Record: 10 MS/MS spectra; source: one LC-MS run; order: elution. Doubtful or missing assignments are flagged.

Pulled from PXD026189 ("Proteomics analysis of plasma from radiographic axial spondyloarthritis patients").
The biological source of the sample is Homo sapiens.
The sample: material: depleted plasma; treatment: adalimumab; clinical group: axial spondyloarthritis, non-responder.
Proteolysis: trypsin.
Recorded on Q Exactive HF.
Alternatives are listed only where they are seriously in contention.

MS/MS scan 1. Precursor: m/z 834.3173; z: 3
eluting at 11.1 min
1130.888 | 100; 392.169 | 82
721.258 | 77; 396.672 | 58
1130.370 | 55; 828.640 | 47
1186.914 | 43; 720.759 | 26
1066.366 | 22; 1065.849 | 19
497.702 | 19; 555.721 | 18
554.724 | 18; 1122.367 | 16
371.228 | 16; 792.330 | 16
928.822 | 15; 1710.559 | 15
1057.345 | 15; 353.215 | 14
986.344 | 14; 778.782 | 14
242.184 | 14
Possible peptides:
1. KLEC(+57.02)NGEN(+0.98)DC(+57.02)GDNSDERDC(+57.02)GR, 35%
2. KLEC(+57.02)NGENDC(+57.02)GDN(+0.98)SDERDC(+57.02)GR, 30%
3. KLEC(+57.02)N(+0.98)GENDC(+57.02)GDNSDERDC(+57.02)GR, 10%
Fragment assignments for the leading candidate: 392.169 y3, 792.330 y6, 396.672 y6^2, 497.702 y8^2, 554.724 y9^2, 720.759 y12^2, 928.822 y16^2, 1065.849 y18^2, 1130.370 y19^2, 1186.914 y20^2, 242.184 b2, 371.228 b3, 1057.345 y18-NH3^2, 353.215 b3-H2O, 828.640 precursor-NH3^3

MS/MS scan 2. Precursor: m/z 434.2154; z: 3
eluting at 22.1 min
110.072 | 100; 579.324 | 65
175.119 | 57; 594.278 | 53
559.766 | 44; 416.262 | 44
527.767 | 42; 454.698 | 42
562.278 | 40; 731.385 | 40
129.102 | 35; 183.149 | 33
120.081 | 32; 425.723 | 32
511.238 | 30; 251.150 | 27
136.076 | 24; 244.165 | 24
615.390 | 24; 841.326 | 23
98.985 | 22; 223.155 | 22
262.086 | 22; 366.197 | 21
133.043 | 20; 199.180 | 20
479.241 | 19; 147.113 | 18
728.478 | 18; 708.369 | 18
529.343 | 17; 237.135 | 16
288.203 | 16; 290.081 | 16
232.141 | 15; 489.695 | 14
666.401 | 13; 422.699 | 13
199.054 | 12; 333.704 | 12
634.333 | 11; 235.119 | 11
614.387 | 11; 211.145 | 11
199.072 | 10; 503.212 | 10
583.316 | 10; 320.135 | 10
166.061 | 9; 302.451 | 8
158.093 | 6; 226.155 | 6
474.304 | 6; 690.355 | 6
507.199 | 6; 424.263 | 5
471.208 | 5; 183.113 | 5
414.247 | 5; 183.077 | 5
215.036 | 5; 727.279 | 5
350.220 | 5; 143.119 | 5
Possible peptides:
1. LS(-18.01)PLGEEM(+15.99)RDR, 90%
Intensity explained: 27%
Fragment assignments: 175.119 y1, 454.698 y7^2, 511.238 y8^2, 559.766 y9^2, 594.278 y10^2, 183.113 b2, 158.093 y1-NH3, 422.699 y7-CH4SO^2, 479.241 y8-CH4SO^2, 527.767 y9-CH4SO^2, 562.278 y10-CH4SO^2, 690.355 b7-H2O

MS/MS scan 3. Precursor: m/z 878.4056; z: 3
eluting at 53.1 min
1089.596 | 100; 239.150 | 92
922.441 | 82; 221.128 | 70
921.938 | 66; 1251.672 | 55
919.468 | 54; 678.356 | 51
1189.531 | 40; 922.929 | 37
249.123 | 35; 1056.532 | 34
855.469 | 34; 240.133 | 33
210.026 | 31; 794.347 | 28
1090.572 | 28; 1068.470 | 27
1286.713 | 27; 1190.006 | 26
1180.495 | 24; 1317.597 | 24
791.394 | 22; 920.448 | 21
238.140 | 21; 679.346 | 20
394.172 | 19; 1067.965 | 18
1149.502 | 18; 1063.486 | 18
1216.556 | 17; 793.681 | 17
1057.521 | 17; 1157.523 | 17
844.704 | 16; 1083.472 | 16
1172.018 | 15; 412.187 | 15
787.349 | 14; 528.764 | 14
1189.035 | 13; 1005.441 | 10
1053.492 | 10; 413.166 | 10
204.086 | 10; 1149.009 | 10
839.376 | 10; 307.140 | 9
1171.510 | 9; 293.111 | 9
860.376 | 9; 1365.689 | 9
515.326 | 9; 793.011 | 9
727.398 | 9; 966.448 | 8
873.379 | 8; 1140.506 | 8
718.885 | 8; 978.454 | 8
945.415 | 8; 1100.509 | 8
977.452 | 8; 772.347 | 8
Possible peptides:
1. QKPDGVFQEDAPVIHQEM(+15.99)IGGLR and an iron(III) ion in place of three protons (+52.911 Da), position not fixed by the fragments, 40%
Fragment assignments: 515.326 y5, 791.394 y7, 919.468 y8, 1056.532 y9, 528.764 y9^2, 718.885 y13^2, 1140.506 y20^2, 1189.035 y21^2, 413.166 b7^2, 855.469 y8-CH4SO, 1251.672 y11-NH3, 1180.495 y21-NH3^2, 239.150 b2-H2O, 240.133 b2-NH3

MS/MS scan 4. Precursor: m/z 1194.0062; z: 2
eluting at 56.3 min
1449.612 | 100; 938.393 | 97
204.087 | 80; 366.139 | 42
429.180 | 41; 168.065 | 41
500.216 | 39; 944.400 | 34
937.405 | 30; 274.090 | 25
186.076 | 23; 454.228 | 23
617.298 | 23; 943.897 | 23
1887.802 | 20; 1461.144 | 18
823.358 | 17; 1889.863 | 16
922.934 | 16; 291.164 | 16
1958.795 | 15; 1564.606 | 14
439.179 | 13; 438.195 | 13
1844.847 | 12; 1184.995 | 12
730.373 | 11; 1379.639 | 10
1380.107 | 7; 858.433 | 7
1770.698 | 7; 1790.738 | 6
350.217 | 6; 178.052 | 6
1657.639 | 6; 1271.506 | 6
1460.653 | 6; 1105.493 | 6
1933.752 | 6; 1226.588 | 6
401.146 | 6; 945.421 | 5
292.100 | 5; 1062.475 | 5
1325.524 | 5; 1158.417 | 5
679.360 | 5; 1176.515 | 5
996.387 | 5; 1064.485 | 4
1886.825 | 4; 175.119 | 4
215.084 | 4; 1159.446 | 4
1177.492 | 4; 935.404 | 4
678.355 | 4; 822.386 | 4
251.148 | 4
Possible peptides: no confident match

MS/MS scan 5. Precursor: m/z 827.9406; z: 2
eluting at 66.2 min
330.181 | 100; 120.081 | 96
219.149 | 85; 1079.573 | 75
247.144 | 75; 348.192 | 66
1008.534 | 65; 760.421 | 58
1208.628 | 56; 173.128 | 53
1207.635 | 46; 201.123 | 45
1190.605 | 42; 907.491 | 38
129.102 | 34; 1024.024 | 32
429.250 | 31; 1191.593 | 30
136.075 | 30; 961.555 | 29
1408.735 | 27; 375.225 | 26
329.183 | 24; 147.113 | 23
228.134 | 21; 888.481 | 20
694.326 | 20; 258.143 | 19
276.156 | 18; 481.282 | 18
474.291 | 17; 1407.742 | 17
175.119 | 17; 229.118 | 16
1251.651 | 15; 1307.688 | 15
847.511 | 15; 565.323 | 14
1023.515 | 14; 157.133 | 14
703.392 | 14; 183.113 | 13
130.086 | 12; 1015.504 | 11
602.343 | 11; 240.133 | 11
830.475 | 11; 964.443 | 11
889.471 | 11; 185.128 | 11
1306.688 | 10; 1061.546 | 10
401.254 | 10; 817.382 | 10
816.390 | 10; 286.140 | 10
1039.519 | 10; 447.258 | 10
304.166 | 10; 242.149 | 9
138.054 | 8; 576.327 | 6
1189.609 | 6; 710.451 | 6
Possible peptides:
1. FVTVQATFGTQVVEK as its M+1 isotope, 55%
2. FVTVQ(+0.98)ATFGTQVVEK, 35%
Fragment assignments for the leading candidate: 147.113 y1, 276.156 y2, 375.225 y3, 474.291 y4, 602.343 y5, 703.392 y6, 760.421 y7, 907.491 y8, 1008.534 y9, 1079.573 y10, 1207.635 y11, 1306.688 y12, 1407.742 y13, 247.144 b2, 348.192 b3, 447.258 b4, 129.102 y1-H2O, 130.086 y1-NH3, 258.143 y2-H2O, 889.471 y8-H2O, 1061.546 y10-H2O, 1189.609 y11-H2O, 1190.605 y11-NH3, 330.181 b3-H2O, 429.250 b4-H2O, 219.149 a2, 173.128 internal VT-CO, 183.113 internal VT-H2O, 201.123 internal VT, 228.134 internal VQ, 229.118 internal VE, 329.183 internal TVQ, 120.081 immonium F, 1208.628 y11 13C, 1307.688 y12 13C, 1408.735 y13 13C

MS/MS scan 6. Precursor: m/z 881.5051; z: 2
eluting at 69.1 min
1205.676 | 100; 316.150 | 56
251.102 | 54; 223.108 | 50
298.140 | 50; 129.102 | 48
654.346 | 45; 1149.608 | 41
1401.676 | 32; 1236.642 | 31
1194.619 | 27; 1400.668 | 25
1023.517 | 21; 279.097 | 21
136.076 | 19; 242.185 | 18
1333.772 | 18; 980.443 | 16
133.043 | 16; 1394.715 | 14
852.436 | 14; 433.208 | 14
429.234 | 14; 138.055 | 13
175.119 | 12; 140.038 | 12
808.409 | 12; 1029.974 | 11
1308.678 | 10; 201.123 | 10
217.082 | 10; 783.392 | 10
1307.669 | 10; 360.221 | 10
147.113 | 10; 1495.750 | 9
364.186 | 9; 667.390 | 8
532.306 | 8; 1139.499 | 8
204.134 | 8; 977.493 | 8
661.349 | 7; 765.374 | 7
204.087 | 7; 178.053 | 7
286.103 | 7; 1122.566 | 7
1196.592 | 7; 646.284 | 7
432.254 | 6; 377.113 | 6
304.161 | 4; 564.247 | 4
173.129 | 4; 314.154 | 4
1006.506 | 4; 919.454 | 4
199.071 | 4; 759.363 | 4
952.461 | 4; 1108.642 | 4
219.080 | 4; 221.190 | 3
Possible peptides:
1. DTVIKPLLVEPEGLE(-18.01)K, 15%
2. DTVIKPLLVEPE(-18.01)GLEK, 15%
Fragment assignments for the leading candidate: 147.113 y1, 654.346 y6, 783.392 y7, 1205.676 y11, 1333.772 y12, 667.390 y12^2, 217.082 b2, 316.150 b3, 429.234 b4, 129.102 y1-H2O, 765.374 y7-H2O, 199.071 b2-H2O, 298.140 b3-H2O

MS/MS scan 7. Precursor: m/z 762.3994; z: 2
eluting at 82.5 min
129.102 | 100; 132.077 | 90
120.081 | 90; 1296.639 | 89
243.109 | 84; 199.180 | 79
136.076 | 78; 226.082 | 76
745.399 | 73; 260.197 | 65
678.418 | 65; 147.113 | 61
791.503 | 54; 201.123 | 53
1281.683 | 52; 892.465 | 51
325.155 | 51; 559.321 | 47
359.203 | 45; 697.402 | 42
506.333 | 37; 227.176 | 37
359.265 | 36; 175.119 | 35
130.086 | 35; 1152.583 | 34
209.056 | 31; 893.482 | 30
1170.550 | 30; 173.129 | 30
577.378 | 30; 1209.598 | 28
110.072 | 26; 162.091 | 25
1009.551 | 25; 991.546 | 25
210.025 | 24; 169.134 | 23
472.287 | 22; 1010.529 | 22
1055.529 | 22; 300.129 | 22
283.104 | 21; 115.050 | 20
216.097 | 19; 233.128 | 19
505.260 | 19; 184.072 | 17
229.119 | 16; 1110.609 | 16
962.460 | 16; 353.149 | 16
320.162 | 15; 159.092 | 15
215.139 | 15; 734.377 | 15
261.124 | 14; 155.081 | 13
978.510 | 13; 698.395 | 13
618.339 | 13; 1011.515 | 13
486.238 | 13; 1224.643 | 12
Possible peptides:
1. NQGNTW(+31.99)LTAFVLK, 90%
Intensity explained: 36%
Fragment assignments: 147.113 y1, 260.197 y2, 359.265 y3, 506.333 y4, 678.418 y6, 791.503 y7, 1110.609 y9, 1281.683 y11, 243.109 b2, 300.129 b3, 129.102 y1-H2O, 130.086 y1-NH3, 226.082 b2-NH3, 283.104 b3-NH3, 320.162 internal TAF, 120.081 immonium F, 159.092 immonium W

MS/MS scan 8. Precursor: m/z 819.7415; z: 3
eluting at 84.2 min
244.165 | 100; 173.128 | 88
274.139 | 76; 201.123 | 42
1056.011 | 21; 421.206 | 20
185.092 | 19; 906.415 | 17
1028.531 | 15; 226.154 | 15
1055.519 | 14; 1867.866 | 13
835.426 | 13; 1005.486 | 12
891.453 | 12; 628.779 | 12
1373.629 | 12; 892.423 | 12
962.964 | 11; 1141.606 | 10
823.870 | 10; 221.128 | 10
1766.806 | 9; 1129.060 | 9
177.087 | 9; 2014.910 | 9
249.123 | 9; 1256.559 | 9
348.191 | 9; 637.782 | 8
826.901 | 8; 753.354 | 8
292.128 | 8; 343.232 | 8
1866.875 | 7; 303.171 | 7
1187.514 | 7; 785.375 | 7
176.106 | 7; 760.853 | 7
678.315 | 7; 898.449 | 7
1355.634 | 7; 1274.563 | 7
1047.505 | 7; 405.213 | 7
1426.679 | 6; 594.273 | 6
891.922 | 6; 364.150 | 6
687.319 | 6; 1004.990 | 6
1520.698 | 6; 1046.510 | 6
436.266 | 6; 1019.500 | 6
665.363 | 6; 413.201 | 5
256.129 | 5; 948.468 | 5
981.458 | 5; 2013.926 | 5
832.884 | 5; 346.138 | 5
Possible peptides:
1. SLFTD(-18.01)LEAENDVLHC(+57.02)VAFAVPK, 20%
2. SLFTDLE(-18.01)AENDVLHC(+57.02)VAFAVPK, 15%
Fragment assignments for the leading candidate: 244.165 y2, 343.232 y3, 1028.531 y9, 1141.606 y10, 835.426 y15^2, 1004.990 y18^2, 1055.519 y19^2, 1129.060 y20^2, 201.123 b2, 348.191 b3, 226.154 y2-H2O, 826.901 y15-NH3^2, 1046.510 y19-H2O^2, 173.128 a2, 346.138 internal FTD(-18.01), 1005.486 y18^2 13C

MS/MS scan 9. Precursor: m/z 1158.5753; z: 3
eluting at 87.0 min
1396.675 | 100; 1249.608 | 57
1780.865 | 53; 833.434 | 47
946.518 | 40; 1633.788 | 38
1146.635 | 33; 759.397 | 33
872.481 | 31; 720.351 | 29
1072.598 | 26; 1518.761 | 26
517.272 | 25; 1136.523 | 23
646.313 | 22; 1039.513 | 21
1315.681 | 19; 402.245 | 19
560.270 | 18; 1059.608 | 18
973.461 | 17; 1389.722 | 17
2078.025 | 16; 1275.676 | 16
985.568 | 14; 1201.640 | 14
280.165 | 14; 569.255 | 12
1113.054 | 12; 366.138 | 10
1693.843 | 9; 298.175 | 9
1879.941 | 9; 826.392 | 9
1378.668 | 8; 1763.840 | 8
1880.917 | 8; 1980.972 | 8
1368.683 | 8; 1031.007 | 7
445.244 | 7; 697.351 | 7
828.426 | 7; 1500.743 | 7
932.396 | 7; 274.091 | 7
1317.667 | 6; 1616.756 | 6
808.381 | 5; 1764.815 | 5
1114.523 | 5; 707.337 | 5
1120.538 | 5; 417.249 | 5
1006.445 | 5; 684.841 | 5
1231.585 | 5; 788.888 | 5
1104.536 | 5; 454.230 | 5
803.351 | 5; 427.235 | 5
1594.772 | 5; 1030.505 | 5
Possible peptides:
1. QKDVDKEFYLFPTVFDE(+57.02)NESLLLEDNIR, 25%
2. QKDVDKEFYLFPTVFD(+57.02)ENESLLLEDNIR, 15%
Fragment assignments for the leading candidate: 402.245 y3, 517.272 y4, 646.313 y5, 759.397 y6, 872.481 y7, 985.568 y8, 1072.598 y9, 1201.640 y10, 1315.681 y11, 1763.840 y14, 1031.007 y17^2, 1104.536 y18^2, 454.230 b4-NH3, 569.255 b5-NH3, 697.351 b6-NH3, 826.392 b7-NH3, 973.461 b8-NH3, 1136.523 b9-NH3, 1249.608 b10-NH3, 1396.675 b11-NH3, 1594.772 b13-NH3, 1693.843 b14-NH3, 280.165 internal PTV-H2O, 298.175 internal PTV, 445.244 internal FPTV, 560.270 internal PTVFD

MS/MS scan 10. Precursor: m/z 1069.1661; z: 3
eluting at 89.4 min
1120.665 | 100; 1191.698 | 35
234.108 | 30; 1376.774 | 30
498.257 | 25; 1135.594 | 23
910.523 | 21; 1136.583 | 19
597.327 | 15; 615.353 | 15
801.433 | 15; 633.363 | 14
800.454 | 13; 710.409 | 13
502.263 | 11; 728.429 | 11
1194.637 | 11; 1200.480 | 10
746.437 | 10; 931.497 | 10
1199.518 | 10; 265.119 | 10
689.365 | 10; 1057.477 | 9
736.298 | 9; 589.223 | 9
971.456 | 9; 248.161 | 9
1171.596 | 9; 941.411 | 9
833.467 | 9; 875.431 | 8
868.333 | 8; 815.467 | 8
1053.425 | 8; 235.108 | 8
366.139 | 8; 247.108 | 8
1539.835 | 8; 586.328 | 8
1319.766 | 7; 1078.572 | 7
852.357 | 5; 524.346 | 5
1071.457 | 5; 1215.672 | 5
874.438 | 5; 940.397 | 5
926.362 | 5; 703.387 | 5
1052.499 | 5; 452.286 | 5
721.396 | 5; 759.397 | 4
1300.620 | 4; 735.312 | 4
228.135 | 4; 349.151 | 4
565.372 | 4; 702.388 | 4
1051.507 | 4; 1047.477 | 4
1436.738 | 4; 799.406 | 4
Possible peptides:
1. EYAN(+0.98)QFMWEYSTNYGQAPLSLLVSYTK as its M+1 isotope, 65%
2. EYANQ(+0.98)FMWEYSTN(+0.98)YGQAPLSLLVSYTK, 10%
3. EYAN(+0.98)QFMWEYSTN(+0.98)YGQAPLSLLVSYTK, 5%
4. EYANQFMWEYSTN(+0.98)YGQAPLSLLVSYTK as its M+1 isotope, 5%
Fragment assignments for the leading candidate: 248.161 y2, 498.257 y4, 597.327 y5, 710.409 y6, 910.523 y8, 1120.665 y10, 1191.698 y11, 1319.766 y12, 1376.774 y13, 1539.835 y14, 1200.480 b9, 589.223 b5-H2O, 736.298 b6-H2O, 868.333 b7-NH3, 1053.425 b8-H2O, 265.119 a2, 235.108 internal YA, 349.151 internal YGQ, 524.346 internal PLSLL